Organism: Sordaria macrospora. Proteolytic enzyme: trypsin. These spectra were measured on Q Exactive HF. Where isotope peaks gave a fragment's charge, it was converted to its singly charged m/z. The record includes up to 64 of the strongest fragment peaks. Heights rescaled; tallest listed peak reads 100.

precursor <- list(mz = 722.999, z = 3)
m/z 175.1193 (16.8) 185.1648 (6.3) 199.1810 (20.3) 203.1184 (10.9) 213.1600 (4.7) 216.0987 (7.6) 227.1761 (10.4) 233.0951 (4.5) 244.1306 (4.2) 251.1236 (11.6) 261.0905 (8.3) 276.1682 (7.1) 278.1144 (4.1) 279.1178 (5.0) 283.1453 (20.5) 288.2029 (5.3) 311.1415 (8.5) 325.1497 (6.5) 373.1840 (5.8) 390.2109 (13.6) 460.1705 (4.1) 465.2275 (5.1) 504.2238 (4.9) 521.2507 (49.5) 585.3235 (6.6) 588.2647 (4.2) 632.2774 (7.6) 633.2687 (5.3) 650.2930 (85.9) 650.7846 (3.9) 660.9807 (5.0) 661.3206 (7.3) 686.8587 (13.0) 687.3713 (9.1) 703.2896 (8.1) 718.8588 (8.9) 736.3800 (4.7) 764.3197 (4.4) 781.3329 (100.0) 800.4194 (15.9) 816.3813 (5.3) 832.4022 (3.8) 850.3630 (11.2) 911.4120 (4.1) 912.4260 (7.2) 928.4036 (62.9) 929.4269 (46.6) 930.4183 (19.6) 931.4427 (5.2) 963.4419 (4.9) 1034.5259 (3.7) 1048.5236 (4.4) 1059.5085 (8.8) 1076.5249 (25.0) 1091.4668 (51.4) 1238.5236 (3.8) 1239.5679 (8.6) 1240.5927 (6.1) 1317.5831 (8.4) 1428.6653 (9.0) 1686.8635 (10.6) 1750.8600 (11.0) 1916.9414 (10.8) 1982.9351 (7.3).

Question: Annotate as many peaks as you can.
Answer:
y1+ 175.12
a2+ 199.18
int TN 216.10
b2+ 227.18
int ME-CO 233.10
int DK 244.13
int FM-CO 251.12
int ME 261.09
y2+ 276.17
int FM 279.12
int FY-CO 283.15
int FY 311.14
y3-NH3+ 373.18
y3+ 390.21
int DTNE 460.17
b8++ 465.23
y4-NH3+ 504.22
y4+ 521.25
b5+ 585.32
y5-H2O+ 632.28
y5-NH3+ 633.27
y5+ 650.29
y6+ 781.33
b7+ 800.42
b8-NH3+ 912.43
y7+ 928.40
b9-NH3+ 1059.51
b9+ 1076.52
y8+ 1091.47
y9+ 1238.52

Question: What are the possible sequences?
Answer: ILDKDTNEFYFMEMNTR
Posterior probability: 99%

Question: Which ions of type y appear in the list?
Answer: y1, y2, y3, y4, y5, y6, y7, y8 and y9.